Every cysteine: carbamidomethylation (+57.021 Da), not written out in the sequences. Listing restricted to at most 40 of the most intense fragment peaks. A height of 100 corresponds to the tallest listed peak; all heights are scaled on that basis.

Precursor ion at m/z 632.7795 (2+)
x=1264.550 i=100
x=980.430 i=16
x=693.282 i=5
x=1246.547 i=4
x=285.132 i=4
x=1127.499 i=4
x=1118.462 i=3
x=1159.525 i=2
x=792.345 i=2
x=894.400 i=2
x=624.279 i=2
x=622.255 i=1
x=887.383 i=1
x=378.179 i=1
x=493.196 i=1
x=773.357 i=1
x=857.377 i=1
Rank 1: HFSTVAEDCAK - 99%
Calculated monoisotopic mass: 1263.5554 Da
Precursor mass error: -8.6 ppm
Share of listed intensity explained: 91%
Bond coverage: 7 of 10
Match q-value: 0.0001
From protein: Methyltransferase domain-containing protein (PDIGIT_LOCUS4448, A0A9W4U9A0)
Position in protein: 243-253
Measured neutral mass: 1263.544 Da
Fragment assignments: 378.18 is y3, 622.26 is y5, 693.28 is y6, 792.35 is y7, 980.43 is y9, 1127.50 is y10, 285.13 is b2, 887.38 is b8, 1118.46 is b10, 1264.55 is precursor

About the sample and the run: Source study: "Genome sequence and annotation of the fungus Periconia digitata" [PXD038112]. The biological material was derived from Periconia digitata. Conditions of this sample: strain: Y3 (CNCM I-4278); material: mycelium. Enzymatic digestion was performed using trypsin. Recorded on timsTOF Pro.